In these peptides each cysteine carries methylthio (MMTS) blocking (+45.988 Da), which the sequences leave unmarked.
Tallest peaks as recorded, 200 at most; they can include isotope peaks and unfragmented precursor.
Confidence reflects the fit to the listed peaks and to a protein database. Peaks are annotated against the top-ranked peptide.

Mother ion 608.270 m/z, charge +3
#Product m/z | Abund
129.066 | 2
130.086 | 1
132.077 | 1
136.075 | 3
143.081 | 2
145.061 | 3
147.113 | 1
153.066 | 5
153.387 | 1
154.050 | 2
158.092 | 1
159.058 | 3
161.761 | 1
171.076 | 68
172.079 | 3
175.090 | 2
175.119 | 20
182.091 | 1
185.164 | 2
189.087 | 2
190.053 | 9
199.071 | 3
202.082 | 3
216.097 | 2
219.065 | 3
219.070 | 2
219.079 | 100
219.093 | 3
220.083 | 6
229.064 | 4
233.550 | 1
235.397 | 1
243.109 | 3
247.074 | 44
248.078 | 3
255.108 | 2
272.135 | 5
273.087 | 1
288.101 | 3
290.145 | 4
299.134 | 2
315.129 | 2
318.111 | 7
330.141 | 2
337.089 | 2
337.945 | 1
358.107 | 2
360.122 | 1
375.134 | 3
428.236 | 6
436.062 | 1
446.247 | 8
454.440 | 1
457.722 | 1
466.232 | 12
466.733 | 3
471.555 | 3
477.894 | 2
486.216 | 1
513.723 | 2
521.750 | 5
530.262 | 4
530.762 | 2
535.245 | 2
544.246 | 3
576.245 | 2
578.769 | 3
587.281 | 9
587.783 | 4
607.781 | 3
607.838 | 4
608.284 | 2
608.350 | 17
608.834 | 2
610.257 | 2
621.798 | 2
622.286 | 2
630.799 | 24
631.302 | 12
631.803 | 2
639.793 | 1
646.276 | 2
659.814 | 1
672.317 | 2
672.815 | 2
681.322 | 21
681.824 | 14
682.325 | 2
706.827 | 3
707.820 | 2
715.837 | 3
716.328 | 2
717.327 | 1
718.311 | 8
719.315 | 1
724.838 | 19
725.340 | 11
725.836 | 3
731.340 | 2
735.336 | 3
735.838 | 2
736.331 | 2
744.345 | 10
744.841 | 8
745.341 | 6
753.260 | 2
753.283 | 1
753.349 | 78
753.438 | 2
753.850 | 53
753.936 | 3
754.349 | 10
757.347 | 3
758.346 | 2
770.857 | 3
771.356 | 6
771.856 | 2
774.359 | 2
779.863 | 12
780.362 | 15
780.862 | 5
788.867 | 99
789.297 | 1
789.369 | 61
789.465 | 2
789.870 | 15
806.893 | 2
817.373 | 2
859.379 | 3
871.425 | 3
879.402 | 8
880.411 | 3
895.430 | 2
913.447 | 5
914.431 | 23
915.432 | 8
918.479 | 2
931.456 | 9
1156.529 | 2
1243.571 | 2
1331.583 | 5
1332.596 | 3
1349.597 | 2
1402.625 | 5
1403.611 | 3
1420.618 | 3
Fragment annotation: 175.119 is y1+ | 290.145 is y2+ | 446.247 is y3+ | 735.336 is y6+ | 931.456 is y8+ | 466.232 is y8++ | 530.262 is y9++ | 587.281 is y10++ | 630.799 is y11++ | 681.322 is y12++ | 724.838 is y13++ | 753.349 is y14++ | 788.867 is y15++ | 247.074 is b2+ | 318.111 is b3+ | 375.134 is b4+ | 158.092 is y1-NH3+ | 272.135 is y2-H2O+ | 428.236 is y3-H2O+ | 544.246 is y4-NH3+ | 718.311 is y6-NH3+ | 817.373 is y7-NH3+ | 913.447 is y8-H2O+ | 914.431 is y8-NH3+ | 457.722 is y8-NH3++ | 521.750 is y9-NH3++ | 1156.529 is y10-NH3+ | 578.769 is y10-NH3++ | 1243.571 is y11-NH3+ | 621.798 is y11-H2O++ | 622.286 is y11-NH3++ | 672.317 is y12-H2O++ | 715.837 is y13-H2O++ | 716.328 is y13-NH3++ | 744.345 is y14-H2O++ | 779.863 is y15-H2O++ | 780.362 is y15-NH3++ | 229.064 is b2-H2O+ | 219.079 is a2+ | 129.066 is int(AG) | 145.061 is int(GS) | 171.076 is int(ST-H2O) | 189.087 is int(ST) | 202.082 is int(SN) | 216.097 is int(AGS) | 243.109 is int(NQ) | 330.141 is int(SNQ) | 486.216 is int(PVSSD) | 172.079 is int(ST-H2O) 13C | 220.083 is a2+ 13C | 248.078 is b2+ 13C | 466.733 is y8++ 13C | 530.762 is y9++ 13C | 587.783 is y10++ 13C | 631.302 is y11++ 13C | 631.803 is y11++ 13C2 | 672.815 is y12-H2O++ 13C | 681.824 is y12++ 13C | 682.325 is y12++ 13C2 | 719.315 is y6-NH3+ 13C | 725.340 is y13++ 13C | 725.836 is y13++ 13C2 | 744.841 is y14-H2O++ 13C | 745.341 is y14-H2O++ 13C2 | 753.850 is y14++ 13C | 754.349 is y14++ 13C2 | 780.862 is y15-NH3++ 13C | 789.369 is y15++ 13C | 789.870 is y15++ 13C2 | 915.432 is y8-NH3+ 13C
Peptide: DMAGSTSNQPVSSDRDR - very strong, 99%
Modifications: none; Molecular formula: C69H115N25O31S; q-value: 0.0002; Organism: Marchantia polymorpha; Neutral mass: 1821.788 Da; Stretches of unproven order: D1-M2, P10-V11, S12-D14

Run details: Biological source: Marchantia polymorpha. enzyme=trypsin. Measured on Orbitrap Exploris 480 (HCD).